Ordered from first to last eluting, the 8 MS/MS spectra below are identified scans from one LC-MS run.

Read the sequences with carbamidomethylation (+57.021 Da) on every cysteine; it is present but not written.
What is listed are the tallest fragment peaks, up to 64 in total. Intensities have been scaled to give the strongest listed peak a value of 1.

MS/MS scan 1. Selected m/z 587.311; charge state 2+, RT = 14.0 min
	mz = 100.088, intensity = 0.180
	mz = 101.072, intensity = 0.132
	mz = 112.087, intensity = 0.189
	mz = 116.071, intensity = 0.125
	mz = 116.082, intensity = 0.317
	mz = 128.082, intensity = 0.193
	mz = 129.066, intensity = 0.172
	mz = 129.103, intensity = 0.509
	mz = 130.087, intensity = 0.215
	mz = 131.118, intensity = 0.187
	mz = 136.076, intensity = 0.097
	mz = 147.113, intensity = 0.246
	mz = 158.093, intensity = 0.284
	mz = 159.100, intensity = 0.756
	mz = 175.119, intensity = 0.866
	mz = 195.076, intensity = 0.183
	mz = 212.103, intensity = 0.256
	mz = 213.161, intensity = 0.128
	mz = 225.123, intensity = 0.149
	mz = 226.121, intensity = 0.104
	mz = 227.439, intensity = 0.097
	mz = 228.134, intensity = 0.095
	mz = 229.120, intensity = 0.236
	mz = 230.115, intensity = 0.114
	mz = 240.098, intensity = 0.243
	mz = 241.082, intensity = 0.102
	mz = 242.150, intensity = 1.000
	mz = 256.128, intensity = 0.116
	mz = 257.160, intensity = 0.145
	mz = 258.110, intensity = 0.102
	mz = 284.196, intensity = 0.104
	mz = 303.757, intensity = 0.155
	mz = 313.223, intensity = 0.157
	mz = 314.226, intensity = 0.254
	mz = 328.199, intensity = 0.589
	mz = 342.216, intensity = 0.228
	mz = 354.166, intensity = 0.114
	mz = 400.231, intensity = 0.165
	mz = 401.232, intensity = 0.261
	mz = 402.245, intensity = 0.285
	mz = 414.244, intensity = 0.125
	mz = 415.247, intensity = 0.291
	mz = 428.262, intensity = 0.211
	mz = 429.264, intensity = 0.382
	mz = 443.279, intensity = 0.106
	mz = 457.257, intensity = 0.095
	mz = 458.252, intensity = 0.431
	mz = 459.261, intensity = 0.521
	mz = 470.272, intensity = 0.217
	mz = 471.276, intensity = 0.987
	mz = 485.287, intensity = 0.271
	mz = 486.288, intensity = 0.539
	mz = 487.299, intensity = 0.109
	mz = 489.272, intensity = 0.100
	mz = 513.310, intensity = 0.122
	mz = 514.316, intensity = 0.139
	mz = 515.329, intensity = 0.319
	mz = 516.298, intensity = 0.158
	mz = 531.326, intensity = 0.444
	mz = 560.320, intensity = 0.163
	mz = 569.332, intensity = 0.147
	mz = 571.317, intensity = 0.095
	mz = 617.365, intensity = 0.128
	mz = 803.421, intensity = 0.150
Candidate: QELADKENVK, 90%
Protein: Proteasome subunit alpha type-4 (Prosalpha3, P18053); Neutral mass: 1172.607 Da
Labelled peaks: y1 (147.113), y4 (489.272), y5 (617.365), y7 (803.421), b2 (258.110), y1-H2O (129.103), y1-NH3 (130.087), y3-H2O (342.216), b2-H2O (240.098), b2-NH3 (241.082), b3-NH3 (354.166), a1 (101.072), a2 (230.115)

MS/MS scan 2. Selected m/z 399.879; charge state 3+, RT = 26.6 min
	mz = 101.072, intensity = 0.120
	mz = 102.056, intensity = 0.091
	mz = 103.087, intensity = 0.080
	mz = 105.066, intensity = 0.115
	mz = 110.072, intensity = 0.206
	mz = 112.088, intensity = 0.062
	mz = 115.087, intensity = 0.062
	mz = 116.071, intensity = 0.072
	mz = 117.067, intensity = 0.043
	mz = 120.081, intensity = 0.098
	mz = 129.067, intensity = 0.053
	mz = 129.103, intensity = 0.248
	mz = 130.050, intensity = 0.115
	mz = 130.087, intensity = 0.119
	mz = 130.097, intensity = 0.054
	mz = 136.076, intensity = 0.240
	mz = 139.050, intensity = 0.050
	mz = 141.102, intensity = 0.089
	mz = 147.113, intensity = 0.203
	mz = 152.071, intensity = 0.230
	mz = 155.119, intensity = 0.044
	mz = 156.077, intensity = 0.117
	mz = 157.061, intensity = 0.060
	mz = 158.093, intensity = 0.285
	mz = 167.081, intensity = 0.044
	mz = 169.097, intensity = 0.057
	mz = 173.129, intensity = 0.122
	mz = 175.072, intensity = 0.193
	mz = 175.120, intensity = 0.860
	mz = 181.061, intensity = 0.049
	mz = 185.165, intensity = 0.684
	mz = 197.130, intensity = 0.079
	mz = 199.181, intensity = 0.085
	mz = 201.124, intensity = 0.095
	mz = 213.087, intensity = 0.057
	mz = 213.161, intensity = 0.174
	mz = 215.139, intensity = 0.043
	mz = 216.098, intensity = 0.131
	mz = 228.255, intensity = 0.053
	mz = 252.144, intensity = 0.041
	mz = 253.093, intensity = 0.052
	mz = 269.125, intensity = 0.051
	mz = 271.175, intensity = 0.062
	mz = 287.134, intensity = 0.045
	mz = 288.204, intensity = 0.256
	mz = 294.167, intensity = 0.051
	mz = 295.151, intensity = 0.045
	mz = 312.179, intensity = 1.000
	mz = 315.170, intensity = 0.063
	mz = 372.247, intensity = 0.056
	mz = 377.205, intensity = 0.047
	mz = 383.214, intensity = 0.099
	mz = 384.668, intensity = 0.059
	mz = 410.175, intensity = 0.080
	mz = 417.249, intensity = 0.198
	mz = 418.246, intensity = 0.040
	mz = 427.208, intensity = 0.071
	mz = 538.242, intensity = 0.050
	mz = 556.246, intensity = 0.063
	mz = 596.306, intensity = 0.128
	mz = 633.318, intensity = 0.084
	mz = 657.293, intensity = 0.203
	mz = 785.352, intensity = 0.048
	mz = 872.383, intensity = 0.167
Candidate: LVLSQTEDHR, 99%
Protein: V-type proton ATPase subunit a (Vha100-2, Q9VE75); Neutral mass: 1196.615 Da
Labelled peaks: y1 (175.120), y2 (312.179), y3 (427.208), y4 (556.246), y5 (657.293), y6 (785.352), y7 (872.383), b2 (213.161), y1-NH3 (158.093), y2-H2O (294.167), y2-NH3 (295.151), y3-NH3 (410.175), y4-H2O (538.242), y6-NH3^2+ (384.668), a2 (185.165), int. LS-CO (173.129), int. LS (201.124), int. SQ (216.098), int. DH (253.093), imm Q (101.072), imm E (102.056), imm H (110.072), imm R-NH3 (112.088)

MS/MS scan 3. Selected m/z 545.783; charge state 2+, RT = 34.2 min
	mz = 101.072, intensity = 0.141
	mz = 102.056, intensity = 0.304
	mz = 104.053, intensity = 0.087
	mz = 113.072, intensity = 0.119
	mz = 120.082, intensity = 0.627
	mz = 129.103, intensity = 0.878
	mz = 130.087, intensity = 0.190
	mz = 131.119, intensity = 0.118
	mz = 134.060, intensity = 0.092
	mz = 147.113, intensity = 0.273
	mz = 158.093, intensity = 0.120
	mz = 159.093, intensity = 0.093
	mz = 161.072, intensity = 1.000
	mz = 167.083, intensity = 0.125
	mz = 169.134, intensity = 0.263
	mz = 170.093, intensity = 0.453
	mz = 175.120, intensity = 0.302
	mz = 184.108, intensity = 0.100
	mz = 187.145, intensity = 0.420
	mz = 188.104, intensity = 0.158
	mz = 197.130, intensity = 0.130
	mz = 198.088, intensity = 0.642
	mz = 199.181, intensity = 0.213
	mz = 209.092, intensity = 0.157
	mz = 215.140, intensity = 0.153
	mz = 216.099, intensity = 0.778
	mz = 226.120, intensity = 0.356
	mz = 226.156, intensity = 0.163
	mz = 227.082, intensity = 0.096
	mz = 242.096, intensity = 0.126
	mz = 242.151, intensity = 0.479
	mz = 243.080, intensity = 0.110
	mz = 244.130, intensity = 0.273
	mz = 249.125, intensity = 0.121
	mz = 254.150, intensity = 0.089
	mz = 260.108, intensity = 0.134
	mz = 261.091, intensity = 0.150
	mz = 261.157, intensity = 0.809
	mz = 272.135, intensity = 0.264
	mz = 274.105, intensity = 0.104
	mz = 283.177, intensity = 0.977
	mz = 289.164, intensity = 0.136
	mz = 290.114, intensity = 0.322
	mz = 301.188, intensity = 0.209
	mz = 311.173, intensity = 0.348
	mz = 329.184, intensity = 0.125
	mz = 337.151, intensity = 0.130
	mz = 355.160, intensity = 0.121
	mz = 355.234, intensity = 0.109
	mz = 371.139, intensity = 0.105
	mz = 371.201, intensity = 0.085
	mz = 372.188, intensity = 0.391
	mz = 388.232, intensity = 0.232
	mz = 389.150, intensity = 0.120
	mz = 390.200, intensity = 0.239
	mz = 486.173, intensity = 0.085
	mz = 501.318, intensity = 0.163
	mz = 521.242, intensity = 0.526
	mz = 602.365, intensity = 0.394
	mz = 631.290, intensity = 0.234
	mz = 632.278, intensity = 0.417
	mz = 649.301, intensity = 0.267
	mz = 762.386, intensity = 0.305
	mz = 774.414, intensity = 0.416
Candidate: GGTLIQMENK, 99%
Neutral mass: 1089.551 Da
Labelled peaks: y1 (147.113), y2 (261.157), y3 (390.200), y4 (521.242), y5 (649.301), y6 (762.386), b3 (216.099), b4 (329.184), y1-H2O (129.103), y1-NH3 (130.087), y2-NH3 (244.130), y3-H2O (372.188), y5-H2O (631.290), y5-NH3 (632.278), b3-H2O (198.088), b4-H2O (311.173), a3 (188.104), a4 (301.188), int. LIQ (355.234), int. QME-H2O (371.139), int. QME (389.150), imm Q (101.072), imm E (102.056), imm M (104.053)

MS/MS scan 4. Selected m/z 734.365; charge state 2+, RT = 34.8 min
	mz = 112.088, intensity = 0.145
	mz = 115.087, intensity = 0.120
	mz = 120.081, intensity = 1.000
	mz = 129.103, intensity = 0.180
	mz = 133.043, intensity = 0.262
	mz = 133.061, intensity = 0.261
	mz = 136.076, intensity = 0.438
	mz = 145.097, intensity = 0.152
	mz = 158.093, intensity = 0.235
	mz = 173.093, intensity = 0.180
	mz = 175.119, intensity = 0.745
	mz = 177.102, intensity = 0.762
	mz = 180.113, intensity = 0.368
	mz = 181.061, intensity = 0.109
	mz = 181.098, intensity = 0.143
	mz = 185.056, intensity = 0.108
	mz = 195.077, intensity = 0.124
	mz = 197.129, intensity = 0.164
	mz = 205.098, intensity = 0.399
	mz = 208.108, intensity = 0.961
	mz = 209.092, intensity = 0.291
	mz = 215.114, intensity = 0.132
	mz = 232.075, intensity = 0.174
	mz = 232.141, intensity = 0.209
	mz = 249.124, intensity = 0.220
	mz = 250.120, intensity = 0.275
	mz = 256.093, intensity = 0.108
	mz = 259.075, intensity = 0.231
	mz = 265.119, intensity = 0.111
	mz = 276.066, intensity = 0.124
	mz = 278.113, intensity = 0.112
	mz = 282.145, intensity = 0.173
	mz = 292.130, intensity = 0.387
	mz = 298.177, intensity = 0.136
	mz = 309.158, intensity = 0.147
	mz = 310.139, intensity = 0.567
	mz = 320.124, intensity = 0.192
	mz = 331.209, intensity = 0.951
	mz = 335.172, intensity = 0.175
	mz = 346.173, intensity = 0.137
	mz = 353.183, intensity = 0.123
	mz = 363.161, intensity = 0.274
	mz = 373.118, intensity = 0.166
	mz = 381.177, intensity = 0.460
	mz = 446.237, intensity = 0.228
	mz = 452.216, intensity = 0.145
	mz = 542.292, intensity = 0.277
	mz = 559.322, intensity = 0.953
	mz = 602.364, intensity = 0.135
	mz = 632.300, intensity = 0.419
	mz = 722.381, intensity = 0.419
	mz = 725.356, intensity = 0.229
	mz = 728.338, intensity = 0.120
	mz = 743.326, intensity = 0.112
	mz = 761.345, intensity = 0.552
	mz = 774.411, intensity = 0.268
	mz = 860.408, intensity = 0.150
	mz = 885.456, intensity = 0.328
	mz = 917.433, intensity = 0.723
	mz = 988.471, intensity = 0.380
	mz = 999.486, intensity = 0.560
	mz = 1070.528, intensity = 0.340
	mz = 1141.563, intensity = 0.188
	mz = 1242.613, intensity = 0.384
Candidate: QPTAANYYPVTSR, 99%
Neutral mass: 1466.715 Da
Labelled peaks: y1 (175.119), y5 (559.322), y6 (722.381), y7 (885.456), y8 (999.486), y9 (1070.528), y10 (1141.563), y11 (1242.613), y1-NH3 (158.093), y3-NH3 (346.173), y5-NH3 (542.292), y6-NH3^2+ (353.183), b2-H2O (208.108), b2-NH3 (209.092), b3-H2O (309.158), b3-NH3 (310.139), b4-NH3 (381.177), b5-NH3 (452.216), b7-H2O (728.338), precursor-H2O^2+ (725.356), int. TA-CO (145.097), int. TA (173.093), int. PV (197.129), int. NY-CO (250.120), int. NY (278.113), int. PVT (298.177), imm R-NH3 (112.088), imm Y (136.076)

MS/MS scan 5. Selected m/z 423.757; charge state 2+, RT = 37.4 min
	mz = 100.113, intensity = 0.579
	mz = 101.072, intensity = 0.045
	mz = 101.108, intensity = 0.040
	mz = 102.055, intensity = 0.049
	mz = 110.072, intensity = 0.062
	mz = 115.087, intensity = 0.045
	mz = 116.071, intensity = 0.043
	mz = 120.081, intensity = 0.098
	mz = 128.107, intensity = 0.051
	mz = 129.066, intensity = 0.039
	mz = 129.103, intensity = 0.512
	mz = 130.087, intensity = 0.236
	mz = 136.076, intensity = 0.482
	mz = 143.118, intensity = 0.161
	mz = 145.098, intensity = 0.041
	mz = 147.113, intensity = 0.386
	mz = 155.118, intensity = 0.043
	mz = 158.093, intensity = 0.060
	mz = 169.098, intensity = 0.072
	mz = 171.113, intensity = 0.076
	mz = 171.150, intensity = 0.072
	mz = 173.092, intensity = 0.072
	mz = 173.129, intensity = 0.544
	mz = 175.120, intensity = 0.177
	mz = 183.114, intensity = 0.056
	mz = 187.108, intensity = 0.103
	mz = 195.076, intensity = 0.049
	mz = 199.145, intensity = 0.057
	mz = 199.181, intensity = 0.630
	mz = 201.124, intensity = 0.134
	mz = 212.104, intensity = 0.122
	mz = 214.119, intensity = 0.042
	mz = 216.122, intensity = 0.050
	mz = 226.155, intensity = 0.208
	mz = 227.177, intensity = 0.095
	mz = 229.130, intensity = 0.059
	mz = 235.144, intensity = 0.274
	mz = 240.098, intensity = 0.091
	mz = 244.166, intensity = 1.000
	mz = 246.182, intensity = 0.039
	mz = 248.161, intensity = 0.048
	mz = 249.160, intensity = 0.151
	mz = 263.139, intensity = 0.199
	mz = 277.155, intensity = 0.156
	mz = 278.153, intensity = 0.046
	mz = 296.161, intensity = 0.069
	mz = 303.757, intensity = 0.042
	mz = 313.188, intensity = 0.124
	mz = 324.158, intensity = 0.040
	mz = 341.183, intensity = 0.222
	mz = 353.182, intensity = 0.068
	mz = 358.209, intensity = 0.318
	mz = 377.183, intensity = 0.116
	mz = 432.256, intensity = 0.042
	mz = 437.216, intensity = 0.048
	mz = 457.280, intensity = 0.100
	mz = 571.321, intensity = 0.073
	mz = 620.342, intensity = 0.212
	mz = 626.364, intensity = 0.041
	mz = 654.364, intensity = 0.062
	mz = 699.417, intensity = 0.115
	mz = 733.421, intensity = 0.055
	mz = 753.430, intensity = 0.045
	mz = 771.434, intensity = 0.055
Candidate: LLYVNPK, 99%
Protein: Fatty acyl-CoA reductase (Sgp, Q9VLJ7); Neutral mass: 845.499 Da
Labelled peaks: y1 (147.113), y2 (244.166), y3 (358.209), y4 (457.280), y5 (620.342), y6 (733.421), b2 (227.177), y1-H2O (129.103), y1-NH3 (130.087), y2-H2O (226.155), y3-NH3 (341.183), a2 (199.181), int. YVN (377.183), imm K (101.108), imm Y (136.076)

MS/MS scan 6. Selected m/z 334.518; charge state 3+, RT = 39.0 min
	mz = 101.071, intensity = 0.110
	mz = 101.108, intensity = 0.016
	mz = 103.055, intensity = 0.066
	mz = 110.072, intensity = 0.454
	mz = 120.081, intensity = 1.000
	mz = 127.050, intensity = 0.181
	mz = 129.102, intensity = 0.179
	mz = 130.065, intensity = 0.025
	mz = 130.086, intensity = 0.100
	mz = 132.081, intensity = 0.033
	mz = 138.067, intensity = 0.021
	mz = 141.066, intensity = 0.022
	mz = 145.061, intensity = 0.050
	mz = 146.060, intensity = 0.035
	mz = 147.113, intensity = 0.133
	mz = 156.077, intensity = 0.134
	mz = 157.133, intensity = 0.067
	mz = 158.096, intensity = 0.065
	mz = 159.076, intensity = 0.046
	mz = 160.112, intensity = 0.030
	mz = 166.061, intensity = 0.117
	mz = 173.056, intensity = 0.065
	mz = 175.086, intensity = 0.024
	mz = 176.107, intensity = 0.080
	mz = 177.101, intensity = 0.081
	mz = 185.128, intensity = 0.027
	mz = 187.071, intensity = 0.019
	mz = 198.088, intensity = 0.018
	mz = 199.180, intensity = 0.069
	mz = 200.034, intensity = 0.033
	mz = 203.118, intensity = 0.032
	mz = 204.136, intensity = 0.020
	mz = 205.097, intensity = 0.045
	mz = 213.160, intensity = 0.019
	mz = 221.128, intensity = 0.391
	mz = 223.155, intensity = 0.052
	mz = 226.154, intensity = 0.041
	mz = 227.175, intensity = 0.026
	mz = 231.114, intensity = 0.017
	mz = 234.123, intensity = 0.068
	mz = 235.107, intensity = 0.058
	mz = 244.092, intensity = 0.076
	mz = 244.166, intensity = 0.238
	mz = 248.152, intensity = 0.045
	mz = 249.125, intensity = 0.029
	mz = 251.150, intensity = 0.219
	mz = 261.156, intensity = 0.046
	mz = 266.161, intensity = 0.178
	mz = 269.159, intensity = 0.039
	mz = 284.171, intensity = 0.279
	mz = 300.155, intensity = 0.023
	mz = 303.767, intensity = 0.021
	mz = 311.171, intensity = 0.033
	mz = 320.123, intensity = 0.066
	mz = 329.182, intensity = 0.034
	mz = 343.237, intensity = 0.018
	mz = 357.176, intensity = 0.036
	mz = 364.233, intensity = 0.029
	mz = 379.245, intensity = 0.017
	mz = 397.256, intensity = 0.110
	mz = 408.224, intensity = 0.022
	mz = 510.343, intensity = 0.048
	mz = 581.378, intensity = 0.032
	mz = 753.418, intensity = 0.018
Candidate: TFGDAIIHK, 99%
Protein: GM14349p (anon-WO0153538.36, Q9VAC1); Neutral mass: 1000.532 Da
Labelled peaks: y1 (147.113), y2 (284.171), y3 (397.256), y4 (510.343), y5 (581.378), y7 (753.418), b2 (249.125), y1-H2O (129.102), y1-NH3 (130.086), y2-H2O (266.161), y3-H2O (379.245), b2-H2O (231.114), a2 (221.128), int. GD-CO (145.061), int. AI-CO (157.133), int. DA-CO (159.076), int. GD (173.056), int. FG-CO (177.101), int. AI (185.128), int. DA (187.071), int. II-CO (199.180), int. FG (205.097), int. IH-CO (223.155), int. II (227.175), int. GDA (244.092), int. IH (251.150), int. DAI (300.155), int. FGD (320.123), int. GDAI (357.176), int. IIH (364.233), imm K (101.108), imm H (110.072), imm F (120.081)

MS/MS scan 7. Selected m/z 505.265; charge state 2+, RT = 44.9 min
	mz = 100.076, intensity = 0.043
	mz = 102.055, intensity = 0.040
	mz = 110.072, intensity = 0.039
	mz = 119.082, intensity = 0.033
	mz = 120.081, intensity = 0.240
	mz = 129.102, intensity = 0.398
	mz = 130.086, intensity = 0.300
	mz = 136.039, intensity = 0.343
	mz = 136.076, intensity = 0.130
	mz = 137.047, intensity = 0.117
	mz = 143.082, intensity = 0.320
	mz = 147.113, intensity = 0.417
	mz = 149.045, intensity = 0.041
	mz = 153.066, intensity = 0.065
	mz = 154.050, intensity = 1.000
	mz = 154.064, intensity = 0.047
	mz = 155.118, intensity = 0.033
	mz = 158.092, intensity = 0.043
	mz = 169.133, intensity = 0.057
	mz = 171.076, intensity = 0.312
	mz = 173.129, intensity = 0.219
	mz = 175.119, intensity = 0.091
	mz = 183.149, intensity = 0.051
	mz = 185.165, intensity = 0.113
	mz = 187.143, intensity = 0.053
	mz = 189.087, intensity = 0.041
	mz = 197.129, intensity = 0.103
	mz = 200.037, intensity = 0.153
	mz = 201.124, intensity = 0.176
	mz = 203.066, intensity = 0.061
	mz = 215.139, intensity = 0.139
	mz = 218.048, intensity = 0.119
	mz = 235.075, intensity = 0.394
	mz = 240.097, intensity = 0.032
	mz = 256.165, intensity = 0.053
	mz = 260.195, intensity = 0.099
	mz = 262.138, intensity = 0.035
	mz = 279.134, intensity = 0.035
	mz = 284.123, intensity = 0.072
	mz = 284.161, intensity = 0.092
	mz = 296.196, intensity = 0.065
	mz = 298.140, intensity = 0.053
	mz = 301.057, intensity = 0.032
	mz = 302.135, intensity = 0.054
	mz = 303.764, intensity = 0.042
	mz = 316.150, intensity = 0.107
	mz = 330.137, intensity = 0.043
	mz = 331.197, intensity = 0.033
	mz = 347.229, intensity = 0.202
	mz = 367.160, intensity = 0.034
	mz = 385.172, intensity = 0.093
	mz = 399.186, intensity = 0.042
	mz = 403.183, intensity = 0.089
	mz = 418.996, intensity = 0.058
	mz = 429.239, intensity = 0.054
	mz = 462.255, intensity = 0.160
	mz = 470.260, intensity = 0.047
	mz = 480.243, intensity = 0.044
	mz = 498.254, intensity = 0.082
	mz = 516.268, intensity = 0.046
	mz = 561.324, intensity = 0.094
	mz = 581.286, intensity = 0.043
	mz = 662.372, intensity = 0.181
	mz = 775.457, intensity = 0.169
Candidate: SM(+15.99)LTVDSIK, 99%
Protein: Glucose-6-phosphate 1-dehydrogenase (G6pd, P12646); Neutral mass: 1008.515 Da
Labelled peaks: y1 (147.113), y2 (260.195), y3 (347.229), y4 (462.255), y5 (561.324), y6 (662.372), y7 (775.457), b2 (235.075), y1-H2O (129.102), y1-NH3 (130.086), b2-CH4SO (171.076), b3-CH4SO (284.161), int. VDS-H2O (284.123), int. TVD-H2O (298.140), int. VDS (302.135), int. TVD (316.150), int. TVDS (403.183)

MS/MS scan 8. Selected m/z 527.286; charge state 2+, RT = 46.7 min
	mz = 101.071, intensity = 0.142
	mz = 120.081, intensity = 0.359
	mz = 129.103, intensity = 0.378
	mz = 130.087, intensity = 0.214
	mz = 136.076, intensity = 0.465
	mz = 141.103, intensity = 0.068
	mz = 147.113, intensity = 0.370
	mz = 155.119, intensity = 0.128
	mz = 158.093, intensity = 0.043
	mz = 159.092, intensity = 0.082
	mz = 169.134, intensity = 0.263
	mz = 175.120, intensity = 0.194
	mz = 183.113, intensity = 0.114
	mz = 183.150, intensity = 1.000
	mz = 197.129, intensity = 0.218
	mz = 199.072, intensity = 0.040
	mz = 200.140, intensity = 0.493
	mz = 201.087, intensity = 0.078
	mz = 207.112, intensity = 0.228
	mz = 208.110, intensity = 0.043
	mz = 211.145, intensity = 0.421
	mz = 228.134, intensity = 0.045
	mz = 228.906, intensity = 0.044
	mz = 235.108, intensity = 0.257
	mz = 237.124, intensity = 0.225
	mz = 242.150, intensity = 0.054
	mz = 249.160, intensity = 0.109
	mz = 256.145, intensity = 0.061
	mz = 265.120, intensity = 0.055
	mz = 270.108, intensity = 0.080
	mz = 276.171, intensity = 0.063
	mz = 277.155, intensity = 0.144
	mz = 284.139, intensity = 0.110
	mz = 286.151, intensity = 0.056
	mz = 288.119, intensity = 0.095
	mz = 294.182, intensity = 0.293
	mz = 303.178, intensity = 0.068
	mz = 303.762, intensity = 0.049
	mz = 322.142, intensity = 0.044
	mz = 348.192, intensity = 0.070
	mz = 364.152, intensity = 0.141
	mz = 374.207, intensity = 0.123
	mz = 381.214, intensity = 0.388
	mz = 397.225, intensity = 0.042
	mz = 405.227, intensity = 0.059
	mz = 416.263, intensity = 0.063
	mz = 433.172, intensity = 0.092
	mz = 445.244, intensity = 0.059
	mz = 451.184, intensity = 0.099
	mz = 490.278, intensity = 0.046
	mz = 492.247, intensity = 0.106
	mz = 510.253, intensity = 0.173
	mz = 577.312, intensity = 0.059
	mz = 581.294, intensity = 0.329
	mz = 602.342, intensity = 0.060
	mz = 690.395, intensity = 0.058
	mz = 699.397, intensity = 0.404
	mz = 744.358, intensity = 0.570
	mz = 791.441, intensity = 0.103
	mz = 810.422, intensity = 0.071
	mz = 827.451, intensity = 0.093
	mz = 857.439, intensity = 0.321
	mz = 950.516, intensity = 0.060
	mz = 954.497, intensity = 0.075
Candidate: VPLYAESFK, 99%
Protein: Beta-ureidopropionase (pyd3, Q6NP10); Neutral mass: 1052.557 Da
Labelled peaks: y1 (147.113), y2 (294.182), y3 (381.214), y4 (510.253), y5 (581.294), y6 (744.358), y7 (857.439), y8 (954.497), b2 (197.129), y1-H2O (129.103), y1-NH3 (130.087), y2-H2O (276.171), y2-NH3 (277.155), y4-H2O (492.247), a2 (169.134), int. AES-H2O (270.108), int. AES (288.119), int. LYA (348.192), int. YAE (364.152), int. PLY (374.207), int. PLYA (445.244), int. YAES (451.184), imm F (120.081), imm Y (136.076)
Likely also present: NIQPWLQR, 2+, precursor 527.79. Ions: y1 (175.120), b2 (228.134), y2 (303.178), y3 (416.263), y4 (602.342), y5 (699.397), y6 (827.451)

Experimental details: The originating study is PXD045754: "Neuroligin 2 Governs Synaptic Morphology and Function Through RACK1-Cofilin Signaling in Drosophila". Origin (species): Drosophila melanogaster. Conditions of this sample: extract: affinity pull-down. The protease used was trypsin. Mass spectrometer Q Exactive, fragmentation HCD.